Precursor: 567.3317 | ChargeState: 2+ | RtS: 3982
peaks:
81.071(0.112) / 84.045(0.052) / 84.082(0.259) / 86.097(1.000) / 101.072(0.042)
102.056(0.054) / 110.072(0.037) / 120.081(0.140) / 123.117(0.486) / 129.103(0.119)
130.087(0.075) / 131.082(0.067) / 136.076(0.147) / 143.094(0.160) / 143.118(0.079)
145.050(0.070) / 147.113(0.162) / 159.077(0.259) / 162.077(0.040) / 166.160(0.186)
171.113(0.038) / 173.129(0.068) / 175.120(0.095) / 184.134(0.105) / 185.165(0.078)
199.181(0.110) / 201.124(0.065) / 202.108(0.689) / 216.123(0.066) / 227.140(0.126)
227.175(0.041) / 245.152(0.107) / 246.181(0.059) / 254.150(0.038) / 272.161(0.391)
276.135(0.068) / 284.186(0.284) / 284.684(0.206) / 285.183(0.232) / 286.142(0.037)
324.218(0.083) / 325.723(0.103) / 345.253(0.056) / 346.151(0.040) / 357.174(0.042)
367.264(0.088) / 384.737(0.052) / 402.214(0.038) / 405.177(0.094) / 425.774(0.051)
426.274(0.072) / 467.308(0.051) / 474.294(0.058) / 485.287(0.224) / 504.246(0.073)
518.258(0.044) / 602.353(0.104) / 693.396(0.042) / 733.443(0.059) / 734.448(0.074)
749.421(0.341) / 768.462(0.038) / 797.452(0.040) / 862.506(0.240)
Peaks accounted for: y1 at 147.113; y2 at 246.181; y3 at 345.253; y4 at 474.294; y5 at 602.353; y6 at 749.421; y7 at 862.506; b2 at 159.077; b3 at 272.161; y1-H2O at 129.103; y1-NH3 at 130.087; b3-H2O at 254.150; a2 at 131.082; int FQE at 405.177; int FQEV at 504.246; int LFQE at 518.258; immonium E-H2O at 84.045; immonium K-NH3 at 84.082; immonium L/I at 86.097; immonium Q at 101.072; immonium E at 102.056; immonium F at 120.081
Peptide: TGLLFQEVVK [near certain]
Mods: none | Formula: C53H88N12O15 | Mass error: -0.3 ppm | Intensity explained: 44% | Bond coverage: 8 of 9

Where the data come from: The peptides result from digestion with trypsin. Instrument: Q Exactive HF-X; fragmentation: HCD.